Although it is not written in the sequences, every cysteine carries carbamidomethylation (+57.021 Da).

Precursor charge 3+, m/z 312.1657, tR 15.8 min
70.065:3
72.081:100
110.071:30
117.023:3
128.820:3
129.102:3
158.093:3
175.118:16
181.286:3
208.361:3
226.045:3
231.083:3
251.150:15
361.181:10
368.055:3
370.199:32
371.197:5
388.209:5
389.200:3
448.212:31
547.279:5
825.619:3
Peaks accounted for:
y1 +R: 175.118
y3 +AD: 361.181
y4 +S: 448.212
y5 +V: 547.279
b2 +HL: 251.150
b3 +H: 388.209
y1-NH3: 158.093
b3-H2O: 370.199
immonium V: 72.081
immonium H: 110.071
Match: HLHVSADR [99%]
Mods: none
Error: -3.0 ppm
Matched intensity: 87%
Backbone bonds with an ion: 5 of 7
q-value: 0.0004
Observed mass: 933.475 Da
Order not fixed by the main ion series: H1-L2, A6-D7

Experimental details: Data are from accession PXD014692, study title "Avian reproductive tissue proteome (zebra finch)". The sample was prepared from Taeniopygia guttata. Sample details: run type: fraction series; extract: RIPA buffer protein extract, SDS-PAGE in-gel tryptic digest. Proteolytic enzyme: trypsin. Instrument: Q Exactive, HCD.